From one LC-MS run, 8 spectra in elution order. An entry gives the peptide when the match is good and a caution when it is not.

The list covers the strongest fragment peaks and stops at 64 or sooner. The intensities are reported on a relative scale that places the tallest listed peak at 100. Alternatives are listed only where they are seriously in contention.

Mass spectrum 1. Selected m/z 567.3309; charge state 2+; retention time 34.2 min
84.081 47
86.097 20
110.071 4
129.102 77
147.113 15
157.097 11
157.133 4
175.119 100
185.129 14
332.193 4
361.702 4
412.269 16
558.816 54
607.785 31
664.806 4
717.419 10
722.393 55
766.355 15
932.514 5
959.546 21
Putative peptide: LAARPAHIER
Confidence in the match: more likely than not
Could also be: LAARPAHLER [less likely]
I/L variants: identical fragment masses.
Fragment ions under the best match: {"86.097": "Imm-L/I", "110.071": "Imm-H", "157.133": "a2", "175.119": "y1", "185.129": "b2", "361.702": "y6 2+", "412.269": "b4", "558.816": "p-NH3 2+", "717.419": "b7", "722.393": "y6", "932.514": "y8-NH3", "959.546": "b9"}

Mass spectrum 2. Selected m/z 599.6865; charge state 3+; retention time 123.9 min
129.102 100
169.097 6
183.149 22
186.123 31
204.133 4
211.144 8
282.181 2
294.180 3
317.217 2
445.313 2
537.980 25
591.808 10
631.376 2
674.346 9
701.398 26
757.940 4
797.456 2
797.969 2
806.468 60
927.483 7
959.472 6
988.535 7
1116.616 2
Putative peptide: GKPIATIKDELADKLGK
Confidence in the match: almost certain
Could also be: none
Elemental formula: C80H141N21O25; Cleavages seen: 9 of 16; Protein: Dipeptidase (PP_0203, Q88RC9)
Fragment ions: {"129.102": "y1-H2O", "169.097": "b2-NH3", "183.149": "int(PI-CO)", "186.123": "b2", "204.133": "y2", "211.144": "int(PI)", "282.181": "int(PIA)", "317.217": "y3", "445.313": "y4", "537.980": "y15 3+", "631.376": "y6", "701.398": "y13 2+", "757.940": "y14 2+", "797.456": "b15 2+", "806.468": "y15 2+", "988.535": "y9", "1116.616": "y10"}

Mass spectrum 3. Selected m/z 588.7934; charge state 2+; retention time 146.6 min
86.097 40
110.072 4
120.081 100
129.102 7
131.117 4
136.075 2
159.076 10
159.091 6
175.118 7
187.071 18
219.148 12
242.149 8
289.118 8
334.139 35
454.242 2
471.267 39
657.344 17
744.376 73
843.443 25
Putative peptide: DAFVSWPQAR
Confidence in the match: almost certain
Could also be: none
Elemental formula: C54H77N15O15; Cleavages seen: 6 of 9; Protein: N-acetylmuramate/N-acetylglucosamine kinase (amgK, Q88QT3)
Fragment ions: {"120.081": "Imm-F", "159.076": "a2", "159.091": "Imm-W", "175.118": "y1", "187.071": "b2", "334.139": "b3", "454.242": "y4-NH3", "471.267": "y4", "657.344": "y5", "744.376": "y6", "843.443": "y7"}

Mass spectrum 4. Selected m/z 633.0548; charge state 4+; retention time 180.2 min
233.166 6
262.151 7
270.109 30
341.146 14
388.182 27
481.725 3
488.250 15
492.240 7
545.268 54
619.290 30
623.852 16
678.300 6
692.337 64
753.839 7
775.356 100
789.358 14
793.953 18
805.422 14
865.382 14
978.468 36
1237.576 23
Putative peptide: GSHPFHEVAFQPGDAFLFGPESR
Confidence in the match: highly likely
Could also be: none
Elemental formula: C117H161N31O33; Cleavages seen: 9 of 22; Protein: tRNA (cytidine(34)-2'-O)-methyltransferase (trmL, Q88CX8)
Fragment ions: {"262.151": "y2", "270.109": "int(PGD)", "341.146": "int(PGDA)", "481.725": "b9 2+", "488.250": "y4", "545.268": "y5", "619.290": "b11 2+", "692.337": "y6", "753.839": "b14 2+", "789.358": "b15 2+", "805.422": "y7", "1237.576": "b11"}
Looks chimeric with: AAQIDHDNLFPADMWR, 3+, precursor 633.96. Ions: y3 492.240, y5 678.300, y6 775.356, b8 865.382, b9 978.468

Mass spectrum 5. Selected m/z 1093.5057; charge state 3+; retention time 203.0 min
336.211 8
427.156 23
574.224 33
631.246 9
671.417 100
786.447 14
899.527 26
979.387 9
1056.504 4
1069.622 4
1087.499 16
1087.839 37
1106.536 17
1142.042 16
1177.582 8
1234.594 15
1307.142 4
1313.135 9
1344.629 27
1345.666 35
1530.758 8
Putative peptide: QGSGNFGYNAATGEYGDMIEM[+15.9949]GILDPAKVTR
Confidence in the match: about even
Could also be: QGSGNFGYNAATGEYGDM[+15.9949]IEMGILDPAKVTR [about even]
Too few site-determining ions to place the modification firmly.
Protein: Chaperonin GroEL (groEL, Q88N55)
Fragment ions under the best match: {"336.211": "y6 2+", "427.156": "b5-NH3", "574.224": "b6-NH3", "631.246": "b7-NH3", "671.417": "y6", "786.447": "y7", "899.527": "y8", "979.387": "b10-NH3", "1069.622": "y10", "1087.499": "p-H2O 3+", "1087.839": "p-NH3 3+", "1106.536": "y20 2+", "1142.042": "y21 2+", "1177.582": "y22 2+", "1234.594": "y23 2+", "1307.142": "y24-H2O 2+", "1344.629": "y25 2+"}

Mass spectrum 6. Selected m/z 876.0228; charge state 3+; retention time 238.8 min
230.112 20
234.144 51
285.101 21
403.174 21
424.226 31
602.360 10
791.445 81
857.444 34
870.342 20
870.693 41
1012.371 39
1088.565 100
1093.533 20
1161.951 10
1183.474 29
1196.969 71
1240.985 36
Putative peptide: RMDMMESMMQMMMDRMPSAASK
Confidence in the match: about even
Could also be: none
Fragment ions: {"230.112": "int(SAA)", "234.144": "y2", "403.174": "b3", "424.226": "y8 2+", "870.342": "p-NH3 3+", "1012.371": "b8", "1196.969": "b20 2+"}

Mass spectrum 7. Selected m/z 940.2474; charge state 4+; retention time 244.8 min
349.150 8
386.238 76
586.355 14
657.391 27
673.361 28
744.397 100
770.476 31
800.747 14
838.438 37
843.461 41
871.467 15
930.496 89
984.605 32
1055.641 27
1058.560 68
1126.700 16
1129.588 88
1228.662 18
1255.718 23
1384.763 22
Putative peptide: QMGVPVHINIEEIRKPELDAM[+15.9949]LVAQSVAQQLER
Confidence in the match: less likely
Could also be: QM[+15.9949]GVPVHINIEEIRKPELDAMLVAQSVAQQLER [less likely]
Too few site-determining ions to place the modification firmly.
Fragment ions under the best match: {"673.361": "y5", "744.397": "y6", "843.461": "y7", "930.496": "y8", "1058.560": "y9", "1129.588": "y10", "1228.662": "y11"}
Looks chimeric with: AYNFEEAATLLASLPAAK, 2+, precursor 940.49. Ions: b3 349.150, y4 386.238, y6 586.355, y7 657.391, y8 770.476, y10 984.605, y11 1055.641, y13 1255.718, y14 1384.763

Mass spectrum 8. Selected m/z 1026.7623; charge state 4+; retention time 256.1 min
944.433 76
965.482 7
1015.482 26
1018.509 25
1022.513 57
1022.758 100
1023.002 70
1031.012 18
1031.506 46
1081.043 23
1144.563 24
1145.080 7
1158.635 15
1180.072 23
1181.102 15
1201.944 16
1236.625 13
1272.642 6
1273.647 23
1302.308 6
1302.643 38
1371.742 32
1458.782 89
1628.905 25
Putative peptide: QASTDVGQFHKFNTAIAQVMTVMNVLEKAPQATEQDR
Confidence in the match: highly likely
Could also be: none
Elemental formula: C176H283N51O58S2; Cleavages seen: 8 of 36; Protein: Leucine--tRNA ligase (leuS, Q88DN1)
Fragment ions: {"944.433": "y8", "965.482": "y17 2+", "1015.482": "y9", "1022.513": "b19 2+", "1031.012": "y18 2+", "1144.563": "y20 2+", "1180.072": "y21 2+", "1236.625": "y22 2+", "1302.308": "y35 3+"}

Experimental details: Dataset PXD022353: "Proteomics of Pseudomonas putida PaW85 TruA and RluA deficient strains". Sample from Pseudomonas putida KT2440. Recorded for this sample: strain: PaW85 (KT2440 isogenic); material: whole cells; genotype: truA deletion; medium: M9 glucose + casamino acids; time: mid-log phase. For digestion, trypsin was used. The instrument was LTQ Orbitrap XL.